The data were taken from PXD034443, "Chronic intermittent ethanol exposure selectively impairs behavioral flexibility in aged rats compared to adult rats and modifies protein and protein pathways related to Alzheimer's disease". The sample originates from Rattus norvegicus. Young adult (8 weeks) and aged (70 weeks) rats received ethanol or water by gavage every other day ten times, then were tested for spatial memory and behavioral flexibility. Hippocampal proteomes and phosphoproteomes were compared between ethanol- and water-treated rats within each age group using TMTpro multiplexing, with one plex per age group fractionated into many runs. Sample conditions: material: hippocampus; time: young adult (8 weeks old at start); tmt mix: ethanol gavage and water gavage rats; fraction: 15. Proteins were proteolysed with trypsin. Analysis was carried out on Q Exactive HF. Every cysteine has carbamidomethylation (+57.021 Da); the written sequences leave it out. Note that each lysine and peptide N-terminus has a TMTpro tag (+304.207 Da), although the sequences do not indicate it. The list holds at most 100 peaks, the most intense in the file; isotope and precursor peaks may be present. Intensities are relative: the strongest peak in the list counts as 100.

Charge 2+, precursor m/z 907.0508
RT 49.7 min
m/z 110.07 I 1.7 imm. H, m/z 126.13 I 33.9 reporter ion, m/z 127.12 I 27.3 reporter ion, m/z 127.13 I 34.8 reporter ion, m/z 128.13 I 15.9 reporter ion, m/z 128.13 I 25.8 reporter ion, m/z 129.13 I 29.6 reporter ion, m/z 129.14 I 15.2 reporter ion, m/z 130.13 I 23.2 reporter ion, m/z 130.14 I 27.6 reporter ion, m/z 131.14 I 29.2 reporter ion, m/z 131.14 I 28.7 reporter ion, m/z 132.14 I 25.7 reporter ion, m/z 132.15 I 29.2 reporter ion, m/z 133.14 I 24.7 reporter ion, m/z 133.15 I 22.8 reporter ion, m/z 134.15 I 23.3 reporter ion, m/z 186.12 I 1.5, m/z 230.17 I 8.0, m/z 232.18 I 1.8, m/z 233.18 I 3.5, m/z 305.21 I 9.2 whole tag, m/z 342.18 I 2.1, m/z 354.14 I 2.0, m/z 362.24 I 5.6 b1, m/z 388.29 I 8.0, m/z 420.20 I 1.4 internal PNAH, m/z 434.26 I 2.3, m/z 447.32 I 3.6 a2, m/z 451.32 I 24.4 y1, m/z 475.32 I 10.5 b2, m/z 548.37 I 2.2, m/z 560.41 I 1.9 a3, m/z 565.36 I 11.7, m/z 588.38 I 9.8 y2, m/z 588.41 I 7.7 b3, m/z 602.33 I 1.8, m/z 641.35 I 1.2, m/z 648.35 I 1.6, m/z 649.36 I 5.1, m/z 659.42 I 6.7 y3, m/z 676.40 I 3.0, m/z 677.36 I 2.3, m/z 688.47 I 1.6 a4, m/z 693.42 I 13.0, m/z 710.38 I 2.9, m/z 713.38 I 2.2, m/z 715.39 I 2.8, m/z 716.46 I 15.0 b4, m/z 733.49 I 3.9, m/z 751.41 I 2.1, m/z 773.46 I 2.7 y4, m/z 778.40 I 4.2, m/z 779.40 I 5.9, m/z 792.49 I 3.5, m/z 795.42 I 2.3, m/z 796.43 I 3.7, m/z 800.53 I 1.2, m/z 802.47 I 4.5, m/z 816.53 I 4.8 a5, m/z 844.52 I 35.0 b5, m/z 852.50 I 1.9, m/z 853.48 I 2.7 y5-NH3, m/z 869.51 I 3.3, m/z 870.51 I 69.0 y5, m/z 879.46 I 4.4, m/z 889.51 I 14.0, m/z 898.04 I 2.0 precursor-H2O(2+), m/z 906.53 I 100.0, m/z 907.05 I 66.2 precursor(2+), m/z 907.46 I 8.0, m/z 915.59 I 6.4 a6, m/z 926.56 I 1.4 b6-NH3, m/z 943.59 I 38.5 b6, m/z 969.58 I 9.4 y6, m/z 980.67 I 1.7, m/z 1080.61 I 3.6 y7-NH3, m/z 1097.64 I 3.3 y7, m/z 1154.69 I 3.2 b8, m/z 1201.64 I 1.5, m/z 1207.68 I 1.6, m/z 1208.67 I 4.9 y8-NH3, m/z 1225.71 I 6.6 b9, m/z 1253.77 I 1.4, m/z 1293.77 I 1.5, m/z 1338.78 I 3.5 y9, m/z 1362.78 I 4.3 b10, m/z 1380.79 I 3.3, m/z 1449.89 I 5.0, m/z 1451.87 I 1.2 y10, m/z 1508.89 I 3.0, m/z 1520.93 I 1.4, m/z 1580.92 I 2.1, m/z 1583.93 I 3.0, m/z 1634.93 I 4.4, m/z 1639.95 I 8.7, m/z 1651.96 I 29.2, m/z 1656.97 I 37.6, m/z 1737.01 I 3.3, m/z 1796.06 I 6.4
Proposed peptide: GLLQQVPNAHK
Estimated probability: 99%
Close rivals: none in contention
PTMs: only the fixed ones; Precursor error: +0.2 ppm; Matched intensity: 69%; Cleavages seen: 10 of 10; Protein: Kinesin-like protein KIF21A (Kif21a, D3ZCG2); Precursor neutral mass: 1812.087 Da